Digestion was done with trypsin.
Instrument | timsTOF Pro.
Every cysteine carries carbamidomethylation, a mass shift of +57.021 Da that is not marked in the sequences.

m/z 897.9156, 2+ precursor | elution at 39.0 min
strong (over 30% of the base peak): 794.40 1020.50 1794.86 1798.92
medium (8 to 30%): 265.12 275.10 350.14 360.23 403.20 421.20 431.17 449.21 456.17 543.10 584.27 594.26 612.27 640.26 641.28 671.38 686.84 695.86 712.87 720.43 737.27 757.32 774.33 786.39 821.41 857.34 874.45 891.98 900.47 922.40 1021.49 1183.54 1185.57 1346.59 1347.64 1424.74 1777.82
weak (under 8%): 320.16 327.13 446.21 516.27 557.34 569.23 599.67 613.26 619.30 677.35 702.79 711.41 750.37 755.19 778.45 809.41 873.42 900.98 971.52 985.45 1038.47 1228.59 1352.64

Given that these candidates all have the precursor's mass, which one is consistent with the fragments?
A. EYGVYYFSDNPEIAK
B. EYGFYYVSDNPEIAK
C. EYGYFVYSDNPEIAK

It is A, EYGVYYFSDNPEIAK.

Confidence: 99%
Peak labels:
a2+: 265.12
b2-H2O+: 275.10
internal YGV: 320.16
b3+: 350.14
b4+: 449.21
internal DNPE: 456.17
a5+: 584.27
b5-H2O+: 594.26
b5+: 612.27
y6+: 671.38
b6-H2O+: 757.32
y7+: 786.39
y8+: 873.42
b7+: 922.40
y9+: 1020.50